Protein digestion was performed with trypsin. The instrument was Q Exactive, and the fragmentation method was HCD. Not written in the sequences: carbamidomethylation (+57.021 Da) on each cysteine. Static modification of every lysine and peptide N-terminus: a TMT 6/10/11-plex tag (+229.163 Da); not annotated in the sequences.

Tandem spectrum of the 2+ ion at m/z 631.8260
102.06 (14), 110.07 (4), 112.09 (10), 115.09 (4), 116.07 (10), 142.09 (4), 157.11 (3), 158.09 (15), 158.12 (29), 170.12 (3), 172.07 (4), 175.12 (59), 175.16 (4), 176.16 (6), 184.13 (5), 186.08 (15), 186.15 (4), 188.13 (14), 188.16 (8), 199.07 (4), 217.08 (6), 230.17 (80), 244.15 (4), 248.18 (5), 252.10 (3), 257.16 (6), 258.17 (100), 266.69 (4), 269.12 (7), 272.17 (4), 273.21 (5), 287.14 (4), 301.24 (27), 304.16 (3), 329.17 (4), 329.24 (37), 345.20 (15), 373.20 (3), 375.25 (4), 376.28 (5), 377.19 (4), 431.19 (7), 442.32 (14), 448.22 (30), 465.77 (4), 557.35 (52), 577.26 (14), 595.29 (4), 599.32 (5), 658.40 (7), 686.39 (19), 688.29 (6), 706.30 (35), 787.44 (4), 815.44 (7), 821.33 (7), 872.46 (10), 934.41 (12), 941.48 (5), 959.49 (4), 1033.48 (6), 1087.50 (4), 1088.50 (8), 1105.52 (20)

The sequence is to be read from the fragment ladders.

The precursor m/z of 631.8260 at charge 2+ translates to a neutral mass of 1261.637 Da.

The y series goes from the C-terminus, and its starting value is water plus a proton (19.018):
y1 175.12: +156.10 = R
y2 304.16: +129.04 = E
y4 448.22: +144.06 = a gap that fits G + S (order open)
y5 577.26: +129.04 = E
y6 706.30: +129.04 = E
y7 821.33: +115.03 = D
y8 934.41: +113.08 = L/I
What remains between the final y ion and the whole peptide (MH+)? 328.23 = V with the terminal +229.16

Stepping through the b ions from the N-terminus, beginning from a proton (1.007):
b1 329.24: +328.23 = V with the terminal +229.16
b2 442.32: +113.08 = L/I
b3 557.35: +115.03 = D
b4 686.39: +129.04 = E
b5 815.44: +129.05 = E
b6 872.46: +57.02 = G
b7 959.49: +87.03 = S
From the final b ion to the full peptide (MH+, water subtracted): 285.14 = a gap that fits E + R, or V + W (order open)

This spectrum was matched to VLDEEGSER, which has a computed mass of 1261.635 Da. The mass differences alone cannot distinguish L from I.

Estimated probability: 0.99
Assigned peaks:
230.17,intact tag
175.12,y1
557.35,b3
329.24,b1
706.30,y6
448.22,y4
301.24,a1
686.39,b4
158.09,y1-NH3
442.32,b2
102.06,Imm-E
577.26,y5
934.41,y8
112.09,Imm-R-NH3
872.46,b6
821.33,y7
431.19,y4-NH3
815.44,b5
658.40,a4
688.29,y6-H2O
217.08,int. SE
941.48,b7-H2O
199.07,int. SE-H2O
959.49,b7
787.44,a5
287.14,y2-NH3
157.11,y1-H2O
304.16,y2